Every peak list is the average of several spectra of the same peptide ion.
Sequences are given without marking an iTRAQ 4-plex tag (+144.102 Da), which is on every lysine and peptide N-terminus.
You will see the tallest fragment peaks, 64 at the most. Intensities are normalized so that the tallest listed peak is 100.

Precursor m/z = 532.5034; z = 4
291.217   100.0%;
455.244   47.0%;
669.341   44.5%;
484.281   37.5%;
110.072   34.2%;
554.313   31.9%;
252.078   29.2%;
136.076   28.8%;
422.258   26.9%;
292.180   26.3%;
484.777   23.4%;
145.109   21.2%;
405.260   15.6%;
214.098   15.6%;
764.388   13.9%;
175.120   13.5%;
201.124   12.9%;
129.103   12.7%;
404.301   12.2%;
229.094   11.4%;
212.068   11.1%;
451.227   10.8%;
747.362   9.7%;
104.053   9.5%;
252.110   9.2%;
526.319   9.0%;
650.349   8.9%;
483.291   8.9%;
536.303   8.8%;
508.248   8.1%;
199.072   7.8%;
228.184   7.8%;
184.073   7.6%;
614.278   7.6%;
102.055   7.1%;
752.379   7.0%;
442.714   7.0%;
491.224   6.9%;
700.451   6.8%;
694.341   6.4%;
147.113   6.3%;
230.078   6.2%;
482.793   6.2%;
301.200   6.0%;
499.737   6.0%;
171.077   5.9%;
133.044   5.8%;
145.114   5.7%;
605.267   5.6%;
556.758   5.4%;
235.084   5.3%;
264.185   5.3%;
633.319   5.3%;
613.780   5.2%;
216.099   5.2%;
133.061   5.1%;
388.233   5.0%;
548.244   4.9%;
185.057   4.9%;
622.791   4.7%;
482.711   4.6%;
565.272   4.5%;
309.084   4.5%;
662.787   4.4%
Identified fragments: 291.217 y1; 422.258 y2; 536.303 y3; 650.349 y4; 764.388 y5; 451.227 y6++; 508.248 y7++; 565.272 y8++; 292.180 b1; 455.244 b2; 554.313 b3; 669.341 b4; 633.319 y4-NH3; 747.362 y5-NH3; 442.714 y6-NH3++; 499.737 y7-NH3++; 556.758 y8-NH3++; 613.780 y9-NH3++; 752.379 b5-H2O; 264.185 a1; 526.319 a3; 216.099 int. TN; 229.094 int. NN; 252.110 int. NH; 104.053 imm(M); 110.072 imm(H); 136.076 imm(Y); 145.109 cleaved tag; 614.278 y9-NH3++ iso1
Match: FYVDTNNNNHNNNMK
Estimated probability: 99%
Not ruled out: -
Chemical formula: C84[13C]6H135N27[15N]2O29S
Theoretical neutral mass: 2125.9843 Da
Intensity explained: 61%
Bond coverage: 12 of 14
Species: Plasmodium falciparum

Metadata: Species: Plasmodium falciparum. Fragmented using HCD.